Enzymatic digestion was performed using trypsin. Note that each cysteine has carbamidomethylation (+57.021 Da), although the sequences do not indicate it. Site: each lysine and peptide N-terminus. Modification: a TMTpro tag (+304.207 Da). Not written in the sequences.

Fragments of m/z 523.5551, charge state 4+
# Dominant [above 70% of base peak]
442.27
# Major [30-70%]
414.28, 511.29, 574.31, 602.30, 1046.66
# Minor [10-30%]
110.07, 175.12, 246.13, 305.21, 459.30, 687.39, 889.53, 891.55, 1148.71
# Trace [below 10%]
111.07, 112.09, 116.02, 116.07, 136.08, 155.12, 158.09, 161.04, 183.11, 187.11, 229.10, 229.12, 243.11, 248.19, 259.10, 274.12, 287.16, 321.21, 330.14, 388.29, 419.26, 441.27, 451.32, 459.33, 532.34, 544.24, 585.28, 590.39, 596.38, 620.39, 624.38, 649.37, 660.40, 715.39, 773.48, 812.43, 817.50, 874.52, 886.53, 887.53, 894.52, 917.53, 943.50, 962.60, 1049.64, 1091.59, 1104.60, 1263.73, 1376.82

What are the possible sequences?
HCILDVSGNAIKR (prob. 99%)

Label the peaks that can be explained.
{"110.07": "imm(H)", "112.09": "imm(R-NH3)", "158.09": "y1-NH3", "175.12": "y1", "187.11": "int. VS", "229.12": "int. LD", "243.11": "int. GNA", "246.13": "int. CI-CO", "259.10": "int. SGN", "274.12": "int. CI", "305.21": "whole tag", "330.14": "int. SGNA", "414.28": "a1", "441.27": "int. ILDV", "442.27": "b1", "574.31": "a2", "590.39": "y2-NH3", "602.30": "b2", "687.39": "a3", "715.39": "b3", "943.50": "b5", "962.60": "y6", "1049.64": "y7", "1148.71": "y8", "1263.73": "y9", "1376.82": "y10"}